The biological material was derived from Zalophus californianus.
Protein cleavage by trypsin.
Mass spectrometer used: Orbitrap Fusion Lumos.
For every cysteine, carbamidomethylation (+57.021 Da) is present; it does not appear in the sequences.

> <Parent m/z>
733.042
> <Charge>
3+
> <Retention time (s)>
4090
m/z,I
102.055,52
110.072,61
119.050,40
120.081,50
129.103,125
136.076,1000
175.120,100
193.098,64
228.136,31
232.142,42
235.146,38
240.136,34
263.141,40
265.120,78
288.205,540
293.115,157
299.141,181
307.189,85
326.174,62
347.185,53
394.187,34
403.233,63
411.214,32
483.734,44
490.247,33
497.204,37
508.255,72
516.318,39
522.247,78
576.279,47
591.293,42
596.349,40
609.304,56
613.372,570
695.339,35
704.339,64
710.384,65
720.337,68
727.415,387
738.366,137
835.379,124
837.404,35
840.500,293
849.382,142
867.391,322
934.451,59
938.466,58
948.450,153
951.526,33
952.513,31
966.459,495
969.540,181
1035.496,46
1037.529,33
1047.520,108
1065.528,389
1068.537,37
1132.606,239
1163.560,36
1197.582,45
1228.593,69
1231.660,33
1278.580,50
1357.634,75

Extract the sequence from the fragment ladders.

The precursor is at m/z 733.042, its charge is 3+, and its neutral mass is 2196.104 Da.

y fragments, read from the C-terminus, starting with one water and one proton (19.018):
y1 175.120: +156.102 = R
y2 288.205: +113.085 = L/I
y3 403.233: +115.028 = D
y4 516.318: +113.085 = L/I
y5 613.372: +97.054 = P
y6 727.415: +114.043 = N
y7 840.500: +113.085 = L/I
y8 969.540: +129.040 = E
y9 1132.606: +163.066 = Y
Remainder from the last y ion to MH+: 1064.51 = a gap that this step does not resolve

b series, read from the N-terminus, starting from a proton (1.007):
b? 508.255: +507.248 = a gap that this step does not resolve
b? 609.304: +101.049 = T
b? 867.391: +258.087 = a gap consistent with E + E
b? 966.459: +99.068 = V
b? 1065.528: +99.069 = V
b? 1228.593: +163.065 = Y
b? 1357.634: +129.041 = E

That gives <gap 507.248>T<gap 258.087>VVYELNPLDLR; these steps do not settle the rest. Any L could be I.

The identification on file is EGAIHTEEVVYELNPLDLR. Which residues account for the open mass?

EGAIH accounts for the 507.248 gap (calc. 507.244).
EE accounts for the 258.087 gap (calc. 258.085).
The peptide's calculated mass is 2196.106 Da.

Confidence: 99%
Assigned peaks: 102.055 [a1]; 110.072 [H immonium]; 136.076 [Y immonium]; 175.120 [y1]; 228.136 [LN internal]; 235.146 [VY-CO internal]; 263.141 [VY internal]; 265.120 [YE-CO internal]; 288.205 [y2]; 293.115 [YE internal]; 307.189 [y5^2]; 326.174 [PLD internal]; 403.233 [y3]; 483.734 [b9^2]; 490.247 [b5-H2O]; 497.204 [HTEE internal]; 508.255 [b5]; 516.318 [y4]; 591.293 [b6-H2O]; 596.349 [y5-NH3]; 609.304 [b6]; 613.372 [y5]; 710.384 [y6-NH3]; 720.337 [b7-H2O]; 727.415 [y6]; 840.500 [y7]; 849.382 [b8-H2O]; 867.391 [b8]; 938.466 [a9]; 948.450 [b9-H2O]; 951.526 [y8-H2O]; 952.513 [y8-NH3]; 966.459 [b9]; 969.540 [y8]; 1037.529 [a10]; 1047.520 [b10-H2O]; 1065.528 [b10]; 1132.606 [y9]; 1228.593 [b11]; 1357.634 [b12]